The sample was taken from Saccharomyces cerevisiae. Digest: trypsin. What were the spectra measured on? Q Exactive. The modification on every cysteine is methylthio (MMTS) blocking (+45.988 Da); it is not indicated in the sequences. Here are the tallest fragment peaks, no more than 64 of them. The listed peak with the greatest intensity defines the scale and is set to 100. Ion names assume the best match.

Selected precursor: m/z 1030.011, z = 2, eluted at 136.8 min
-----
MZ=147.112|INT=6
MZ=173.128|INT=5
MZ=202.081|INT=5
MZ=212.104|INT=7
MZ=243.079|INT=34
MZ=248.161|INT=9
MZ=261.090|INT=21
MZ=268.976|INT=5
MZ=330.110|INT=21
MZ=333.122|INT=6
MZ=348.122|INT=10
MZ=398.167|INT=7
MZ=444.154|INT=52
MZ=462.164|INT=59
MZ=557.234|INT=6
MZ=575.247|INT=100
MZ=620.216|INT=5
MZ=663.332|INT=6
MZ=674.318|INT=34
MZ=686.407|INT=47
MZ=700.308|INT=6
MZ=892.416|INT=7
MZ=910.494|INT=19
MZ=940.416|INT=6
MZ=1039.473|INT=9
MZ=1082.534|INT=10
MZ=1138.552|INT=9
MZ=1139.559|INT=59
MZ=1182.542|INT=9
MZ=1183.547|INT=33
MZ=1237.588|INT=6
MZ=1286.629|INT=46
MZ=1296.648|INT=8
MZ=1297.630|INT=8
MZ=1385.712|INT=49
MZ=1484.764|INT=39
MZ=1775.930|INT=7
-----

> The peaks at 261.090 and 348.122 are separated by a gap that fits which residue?
Between the peaks lies a gap of 87.032, matching serine (S), for which the residue mass is 87.032.

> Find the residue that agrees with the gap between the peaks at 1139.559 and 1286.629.
With a residue mass of 147.068, phenylalanine (F) matches the gap of 147.070.

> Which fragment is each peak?
- y1, 147.112
- y2, 248.161
- y6, 686.407
- y8, 910.494
- y10, 1082.534
- y11, 1139.559
- y12, 1286.629
- y13, 1385.712
- y14, 1484.764
- b2, 261.090
- b3, 348.122
- b4, 462.164
- b5, 575.247
- b6, 674.318
- b2-H2O, 243.079
- b3-H2O, 330.110
- b4-H2O, 444.154
- b5-H2O, 557.234
- int SN, 202.081
- int MSN, 333.122

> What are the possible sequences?
(ac)-SMSNIVVFGGDSHPELVTK - 99%